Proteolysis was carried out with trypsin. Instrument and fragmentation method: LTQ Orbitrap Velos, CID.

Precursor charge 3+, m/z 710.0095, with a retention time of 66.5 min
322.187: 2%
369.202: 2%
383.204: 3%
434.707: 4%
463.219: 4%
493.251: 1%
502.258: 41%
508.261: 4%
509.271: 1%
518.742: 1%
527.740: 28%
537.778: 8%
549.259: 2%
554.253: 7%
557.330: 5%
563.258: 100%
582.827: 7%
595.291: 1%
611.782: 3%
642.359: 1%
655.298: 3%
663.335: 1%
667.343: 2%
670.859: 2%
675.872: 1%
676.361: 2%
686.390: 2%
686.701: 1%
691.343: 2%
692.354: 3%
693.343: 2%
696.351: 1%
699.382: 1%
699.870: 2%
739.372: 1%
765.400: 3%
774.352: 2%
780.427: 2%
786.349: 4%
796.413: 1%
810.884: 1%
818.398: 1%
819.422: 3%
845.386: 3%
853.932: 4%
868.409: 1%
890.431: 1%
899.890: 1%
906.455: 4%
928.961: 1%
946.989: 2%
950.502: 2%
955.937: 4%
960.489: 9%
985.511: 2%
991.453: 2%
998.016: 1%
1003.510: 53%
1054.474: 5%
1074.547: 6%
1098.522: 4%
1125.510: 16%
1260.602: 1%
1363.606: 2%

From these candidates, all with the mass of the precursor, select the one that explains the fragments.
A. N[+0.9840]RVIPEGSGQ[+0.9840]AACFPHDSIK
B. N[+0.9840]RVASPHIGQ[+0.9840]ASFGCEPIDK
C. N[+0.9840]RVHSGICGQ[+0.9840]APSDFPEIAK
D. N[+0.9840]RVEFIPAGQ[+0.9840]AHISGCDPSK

It is C, N[+0.9840]RVHSGICGQ[+0.9840]APSDFPEIAK. Number of matched b and y ions: 3 for A, 2 for B, 25 for C and 4 for D.

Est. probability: 0.95
Peak annotations: y(5) (557.33); y(7) (819.42); y(8) (906.46); y(9) (1003.51); y(9)^2 (502.26); y(10) (1074.55); y(10)^2 (537.78); y(12) (1260.60); y(16)^2 (810.88); b(4) (508.26); b(5) (595.29); b(7) (765.40); b(7)^2 (383.20); b(8) (868.41); b(8)^2 (434.71); b(9)^2 (463.22); b(10) (1054.47); b(10)^2 (527.74); b(11) (1125.51); b(11)^2 (563.26); b(12)^2 (611.78); b(13)^2 (655.30); b(15)^2 (786.35); b(18)^2 (955.94); b(19)^2 (991.45); y(6)-18 (686.39); y(9)-18^2 (493.25); b(11)-18^2 (554.25)